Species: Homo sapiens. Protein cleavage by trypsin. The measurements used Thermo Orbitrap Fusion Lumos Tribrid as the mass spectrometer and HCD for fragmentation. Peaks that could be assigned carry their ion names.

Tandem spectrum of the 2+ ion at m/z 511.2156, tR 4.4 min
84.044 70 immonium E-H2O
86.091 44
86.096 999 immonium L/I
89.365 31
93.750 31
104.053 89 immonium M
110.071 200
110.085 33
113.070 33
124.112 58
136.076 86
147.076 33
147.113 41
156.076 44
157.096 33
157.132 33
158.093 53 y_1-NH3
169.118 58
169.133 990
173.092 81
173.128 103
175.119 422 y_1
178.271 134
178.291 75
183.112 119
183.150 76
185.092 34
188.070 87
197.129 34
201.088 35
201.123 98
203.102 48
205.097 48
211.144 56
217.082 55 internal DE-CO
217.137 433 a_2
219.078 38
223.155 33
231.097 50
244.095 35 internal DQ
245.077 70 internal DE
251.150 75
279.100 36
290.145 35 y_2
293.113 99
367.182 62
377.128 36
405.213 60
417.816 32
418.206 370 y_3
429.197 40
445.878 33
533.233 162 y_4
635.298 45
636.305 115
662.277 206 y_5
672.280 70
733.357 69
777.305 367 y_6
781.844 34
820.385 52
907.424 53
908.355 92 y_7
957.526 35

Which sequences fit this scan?
LMDEDQDR
Confidence in the match: high

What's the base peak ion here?
Identity of m/z 86.096: immonium L/I - the immonium ion of leucine or isoleucine.

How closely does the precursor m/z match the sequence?
The theoretical m/z is 511.2164, which gives an error of -1.5 ppm.